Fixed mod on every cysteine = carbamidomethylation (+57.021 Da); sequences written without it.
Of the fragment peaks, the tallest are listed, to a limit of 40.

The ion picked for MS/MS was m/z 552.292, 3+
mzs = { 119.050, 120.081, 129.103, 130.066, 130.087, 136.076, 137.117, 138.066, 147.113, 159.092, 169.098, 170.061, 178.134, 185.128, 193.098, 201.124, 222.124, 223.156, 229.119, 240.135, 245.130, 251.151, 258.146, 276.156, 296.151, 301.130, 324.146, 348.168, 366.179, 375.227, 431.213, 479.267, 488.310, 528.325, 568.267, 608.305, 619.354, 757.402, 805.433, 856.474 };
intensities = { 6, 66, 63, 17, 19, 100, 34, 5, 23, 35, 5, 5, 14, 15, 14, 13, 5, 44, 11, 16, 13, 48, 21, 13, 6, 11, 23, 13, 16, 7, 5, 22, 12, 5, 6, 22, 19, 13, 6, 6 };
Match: HLDLEKNWMLVEK
Probability: 0.99
Close rivals: n/a
Taxon: Homo sapiens | Residues whose order the peaks leave open: H1-L2, K6-N7
Marked peaks:
- 129.103: y1-H2O
- 130.066: y2-NH3++
- 130.087: y1-NH3
- 147.113: y1
- 159.092: Imm-W
- 201.124: LD-CO internal
- 223.156: a2
- 229.119: LD internal
- 240.135: b4++
- 251.151: b2
- 258.146: y2-H2O
- 276.156: y2
- 301.130: NW internal
- 348.168: b3-H2O
- 366.179: b3
- 375.227: y3
- 431.213: WML internal
- 479.267: b4
- 488.310: y4
- 608.305: b5
- 619.354: y5
- 805.433: y6

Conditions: The sample derives from Homo sapiens. The sample: material: cultured colon cancer cells; method: Q Exactive LC-MS/MS. Enzyme: trypsin. Fragmentation | HCD.